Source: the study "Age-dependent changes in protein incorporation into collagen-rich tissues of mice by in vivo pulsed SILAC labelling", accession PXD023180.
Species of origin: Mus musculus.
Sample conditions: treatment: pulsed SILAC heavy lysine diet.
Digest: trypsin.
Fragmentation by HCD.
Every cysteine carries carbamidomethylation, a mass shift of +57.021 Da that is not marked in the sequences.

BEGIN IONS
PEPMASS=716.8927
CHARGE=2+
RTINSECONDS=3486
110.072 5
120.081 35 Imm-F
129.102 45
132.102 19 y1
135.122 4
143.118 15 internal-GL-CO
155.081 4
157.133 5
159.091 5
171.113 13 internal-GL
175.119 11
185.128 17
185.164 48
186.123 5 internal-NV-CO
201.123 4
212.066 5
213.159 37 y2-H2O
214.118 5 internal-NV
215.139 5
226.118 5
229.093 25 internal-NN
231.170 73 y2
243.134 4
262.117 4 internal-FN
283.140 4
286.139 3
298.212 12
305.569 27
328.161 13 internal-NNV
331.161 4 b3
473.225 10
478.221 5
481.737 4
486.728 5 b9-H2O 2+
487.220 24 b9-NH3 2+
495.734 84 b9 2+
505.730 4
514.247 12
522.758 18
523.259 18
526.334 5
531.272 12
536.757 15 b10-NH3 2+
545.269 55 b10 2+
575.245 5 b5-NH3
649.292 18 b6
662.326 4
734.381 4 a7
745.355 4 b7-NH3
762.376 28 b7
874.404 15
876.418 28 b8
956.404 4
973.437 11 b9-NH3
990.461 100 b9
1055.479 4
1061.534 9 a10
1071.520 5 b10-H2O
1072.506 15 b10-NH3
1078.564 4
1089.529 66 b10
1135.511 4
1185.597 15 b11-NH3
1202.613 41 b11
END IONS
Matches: {"KSDFNGLNNVLVI": "99%"}
PTMs: none
Formula: C64H105N17O20
Calculated mass: 1431.7722 Da
Mass error: -0.9 ppm
Share of listed intensity explained: 70%
Bond coverage: 8 of 12
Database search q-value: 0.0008
Protein match: Decorin (Dcn, P28654)
Precursor neutral mass: 1431.771 Da